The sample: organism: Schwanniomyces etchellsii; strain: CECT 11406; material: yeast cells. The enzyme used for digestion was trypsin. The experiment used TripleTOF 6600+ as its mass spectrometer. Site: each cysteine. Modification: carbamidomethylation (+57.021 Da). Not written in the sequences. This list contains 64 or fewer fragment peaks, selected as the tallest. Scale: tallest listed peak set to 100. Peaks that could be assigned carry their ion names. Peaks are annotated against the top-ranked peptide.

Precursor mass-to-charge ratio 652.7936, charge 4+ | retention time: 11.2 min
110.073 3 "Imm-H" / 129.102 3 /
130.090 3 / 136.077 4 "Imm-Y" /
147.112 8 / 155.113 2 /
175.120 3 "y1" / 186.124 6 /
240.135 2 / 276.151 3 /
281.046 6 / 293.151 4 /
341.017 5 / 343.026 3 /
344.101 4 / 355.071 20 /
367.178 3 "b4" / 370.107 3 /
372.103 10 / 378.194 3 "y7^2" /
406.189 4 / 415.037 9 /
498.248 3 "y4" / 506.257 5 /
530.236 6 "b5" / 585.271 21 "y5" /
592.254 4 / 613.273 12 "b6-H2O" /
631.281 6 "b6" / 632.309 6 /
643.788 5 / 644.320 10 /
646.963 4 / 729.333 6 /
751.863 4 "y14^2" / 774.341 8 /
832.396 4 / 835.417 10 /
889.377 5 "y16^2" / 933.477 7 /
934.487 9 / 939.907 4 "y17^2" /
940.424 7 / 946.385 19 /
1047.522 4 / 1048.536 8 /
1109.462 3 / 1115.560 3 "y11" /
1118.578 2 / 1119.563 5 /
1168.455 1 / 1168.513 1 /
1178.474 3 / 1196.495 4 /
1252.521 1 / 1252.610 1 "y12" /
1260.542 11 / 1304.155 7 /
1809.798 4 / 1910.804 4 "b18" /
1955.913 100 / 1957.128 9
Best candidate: HGTAYTVTCDYSHGTTTGISAHDR - near certain, 99%
PTMs: only the fixed ones
Calculated mass: 2607.1408 Da
Precursor mass error: +1.7 ppm
Explained intensity: 20%
Backbone bonds with an ion: 13 of 23